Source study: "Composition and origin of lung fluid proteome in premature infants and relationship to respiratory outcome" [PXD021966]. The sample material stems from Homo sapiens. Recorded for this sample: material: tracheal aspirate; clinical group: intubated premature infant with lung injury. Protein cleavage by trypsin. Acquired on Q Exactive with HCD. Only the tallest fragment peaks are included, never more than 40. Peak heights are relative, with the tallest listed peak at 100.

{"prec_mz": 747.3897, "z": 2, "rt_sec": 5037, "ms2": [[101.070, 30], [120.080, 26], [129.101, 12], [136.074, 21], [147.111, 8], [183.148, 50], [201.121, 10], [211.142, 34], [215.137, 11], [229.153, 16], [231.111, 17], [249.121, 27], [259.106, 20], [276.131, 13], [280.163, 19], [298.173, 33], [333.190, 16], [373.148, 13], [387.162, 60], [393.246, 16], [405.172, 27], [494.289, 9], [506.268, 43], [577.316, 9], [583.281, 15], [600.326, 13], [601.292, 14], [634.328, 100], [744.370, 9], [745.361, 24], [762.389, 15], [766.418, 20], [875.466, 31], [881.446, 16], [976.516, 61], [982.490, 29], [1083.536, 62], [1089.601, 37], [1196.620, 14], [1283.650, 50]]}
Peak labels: imm Q (101.070) | imm F (120.080) | y1-H2O (129.101) | y1 (147.111) | int LT (215.137) | a2 (249.121) | b2-H2O (259.106) | int FQ (276.131) | y2 (333.190) | b3-H2O (387.162) | b3 (405.172) | y10-H2O²⁺ (600.326) | b5-H2O (601.292) | y5 (634.328) | y6-NH3 (745.361) | y6 (762.389) | y7 (875.466) | y8 (976.516) | y9 (1089.601)
Match: EFQLTLQPGFWK
Confidence in the match: 0.99
Competing matches: none found
PTMs: none
Formula: C73H104N16O18
Intensity explained: 52%
Bonds covered: 7 of 11
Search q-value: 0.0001
Protein: UPF0764 protein C16orf89 (C16orf89, Q6UX73)
Location: 120-131
Residues the ladder does not order: E1-Q3, P8-F10